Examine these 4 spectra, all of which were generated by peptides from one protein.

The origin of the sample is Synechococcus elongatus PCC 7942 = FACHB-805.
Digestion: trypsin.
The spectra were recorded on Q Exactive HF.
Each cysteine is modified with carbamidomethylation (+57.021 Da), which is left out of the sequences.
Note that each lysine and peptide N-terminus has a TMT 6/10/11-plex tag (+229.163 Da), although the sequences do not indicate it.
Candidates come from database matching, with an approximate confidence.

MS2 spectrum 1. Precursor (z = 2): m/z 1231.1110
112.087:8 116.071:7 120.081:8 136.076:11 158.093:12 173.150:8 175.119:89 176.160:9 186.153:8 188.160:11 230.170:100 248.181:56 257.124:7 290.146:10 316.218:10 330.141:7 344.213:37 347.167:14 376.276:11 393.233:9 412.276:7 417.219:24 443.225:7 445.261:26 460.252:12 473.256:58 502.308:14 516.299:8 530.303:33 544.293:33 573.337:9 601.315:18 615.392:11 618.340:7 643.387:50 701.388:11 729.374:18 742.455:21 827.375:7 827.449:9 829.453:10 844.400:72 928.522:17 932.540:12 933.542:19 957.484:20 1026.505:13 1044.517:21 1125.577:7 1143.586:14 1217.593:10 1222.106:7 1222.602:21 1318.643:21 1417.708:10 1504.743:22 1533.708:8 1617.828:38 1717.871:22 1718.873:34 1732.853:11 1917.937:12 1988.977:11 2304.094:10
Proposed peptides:
#1 NEAGQDLSVTCEVQQLLGDR (prob. 0.99)
Peak labels:
mz,ion
175.119,y1+
290.146,y2+
347.167,y3+
460.252,y4+
573.337,y5+
701.388,y6+
829.453,y7+
928.522,y8+
1217.593,y10+
1318.643,y11+
1417.708,y12+
1504.743,y13+
1617.828,y14+
1732.853,y15+
1917.937,y17+
1988.977,y18+
344.213,b1+
473.256,b2+
544.293,b3+
601.315,b4+
729.374,b5+
844.400,b6+
957.484,b7+
1044.517,b8+
1143.586,b9+
1533.708,b12+
158.093,y1-NH3+
330.141,y3-NH3+
443.225,y4-NH3+
827.375,b6-NH3+
1026.505,b8-H2O+
1125.577,b9-H2O+
316.218,a1+
445.261,a2+
516.299,a3+
1222.106,precursor-H2O++
1222.602,precursor-NH3++
257.124,QQ internal
112.087,Imm-R-NH3
230.170,tag ion

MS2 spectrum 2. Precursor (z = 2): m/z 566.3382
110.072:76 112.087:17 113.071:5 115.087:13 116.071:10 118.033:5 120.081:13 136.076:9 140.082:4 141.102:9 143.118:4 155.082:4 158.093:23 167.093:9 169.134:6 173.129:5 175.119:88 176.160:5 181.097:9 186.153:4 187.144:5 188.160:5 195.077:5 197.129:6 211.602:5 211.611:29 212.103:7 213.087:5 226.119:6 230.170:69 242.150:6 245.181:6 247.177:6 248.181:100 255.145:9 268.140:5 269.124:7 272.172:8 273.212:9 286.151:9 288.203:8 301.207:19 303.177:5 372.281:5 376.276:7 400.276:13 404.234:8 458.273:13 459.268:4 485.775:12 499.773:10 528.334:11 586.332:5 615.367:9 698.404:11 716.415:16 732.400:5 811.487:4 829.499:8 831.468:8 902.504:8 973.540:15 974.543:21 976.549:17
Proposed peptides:
#1 AVQSTLQR (prob. 0.99)
Peak labels:
mz,ion
175.119,y1+
303.177,y2+
732.400,y6+
831.468,y7+
301.207,b1+
400.276,b2+
528.334,b3+
615.367,b4+
716.415,b5+
829.499,b6+
158.093,y1-NH3+
286.151,y2-NH3+
586.332,y5-H2O+
698.404,b5-H2O+
811.487,b6-H2O+
273.212,a1+
372.281,a2+
112.087,Imm-R-NH3
230.170,tag ion

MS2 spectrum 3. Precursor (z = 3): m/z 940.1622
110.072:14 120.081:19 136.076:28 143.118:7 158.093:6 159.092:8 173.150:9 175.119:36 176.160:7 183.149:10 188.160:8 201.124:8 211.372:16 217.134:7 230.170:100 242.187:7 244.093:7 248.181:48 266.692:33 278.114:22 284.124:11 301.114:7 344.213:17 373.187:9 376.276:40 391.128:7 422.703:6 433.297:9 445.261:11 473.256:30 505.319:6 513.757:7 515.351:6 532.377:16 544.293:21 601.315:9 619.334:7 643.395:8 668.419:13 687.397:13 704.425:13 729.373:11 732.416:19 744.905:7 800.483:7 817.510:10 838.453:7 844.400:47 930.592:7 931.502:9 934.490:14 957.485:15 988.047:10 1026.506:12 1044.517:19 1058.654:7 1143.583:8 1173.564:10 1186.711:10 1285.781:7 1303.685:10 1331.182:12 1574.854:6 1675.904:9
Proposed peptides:
#1 NEAGQDLSVTCEVQQLLGDRK (prob. 0.99)
Peak labels:
mz,ion
376.276,y1+
532.377,y2+
266.692,y2++
704.425,y4+
817.510,y5+
930.592,y6+
1058.654,y7+
1186.711,y8+
1285.781,y9+
643.395,y9++
1574.854,y11+
1675.904,y12+
838.453,y12++
931.502,y14++
988.047,y15++
344.213,b1+
473.256,b2+
544.293,b3+
601.315,b4+
729.373,b5+
844.400,b6+
957.485,b7+
1044.517,b8+
1143.583,b9+
515.351,y2-NH3+
687.397,y4-NH3+
800.483,y5-NH3+
1026.506,b8-H2O+
445.261,a2+
934.490,precursor-NH3+++
201.124,LS internal
244.093,QD internal
301.114,GQD internal
391.128,TCE internal
230.170,tag ion

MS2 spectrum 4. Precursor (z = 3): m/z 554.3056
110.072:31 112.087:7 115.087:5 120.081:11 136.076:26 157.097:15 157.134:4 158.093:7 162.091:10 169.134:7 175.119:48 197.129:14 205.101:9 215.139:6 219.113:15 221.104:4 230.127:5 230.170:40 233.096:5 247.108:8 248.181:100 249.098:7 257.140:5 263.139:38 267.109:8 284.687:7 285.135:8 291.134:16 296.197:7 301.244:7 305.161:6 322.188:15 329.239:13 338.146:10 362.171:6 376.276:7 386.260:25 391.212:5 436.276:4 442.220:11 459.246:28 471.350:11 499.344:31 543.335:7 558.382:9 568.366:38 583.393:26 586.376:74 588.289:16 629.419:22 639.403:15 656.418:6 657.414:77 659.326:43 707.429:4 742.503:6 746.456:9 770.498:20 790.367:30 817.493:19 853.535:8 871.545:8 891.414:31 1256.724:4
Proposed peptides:
#1 VGLSALTMAEHFR (prob. 0.99)
Peak labels:
mz,ion
175.119,y1+
322.188,y2+
459.246,y3+
230.127,y3++
588.289,y4+
659.326,y5+
790.367,y6+
891.414,y7+
329.239,b1+
386.260,b2+
499.344,b3+
586.376,b4+
657.414,b5+
770.498,b6+
871.545,b7+
158.093,y1-NH3+
305.161,y2-NH3+
442.220,y3-NH3+
568.366,b4-H2O+
639.403,b5-H2O+
853.535,b7-H2O+
301.244,a1+
471.350,a3+
558.382,a4+
629.419,a5+
742.503,a6+
197.129,LT-H2O internal
205.101,TM-CO internal
215.139,LT internal
233.096,TM internal
249.098,EH-H2O internal
257.140,HF-CO internal
267.109,EH internal
285.135,HF internal
338.146,AEH internal
110.072,Imm-H
112.087,Imm-R-NH3
120.081,Imm-F
230.170,tag ion

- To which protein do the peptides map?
  ATP synthase subunit beta (atpD, Q31KS4).

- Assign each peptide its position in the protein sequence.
  NEAGQDLSVTCEVQQLLGDR (43-62), NEAGQDLSVTCEVQQLLGDRK (43-63), VGLSALTMAEHFR (239-251), AVQSTLQR (380-387).

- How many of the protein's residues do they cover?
  covered=42; length=484 residues; coverage=9%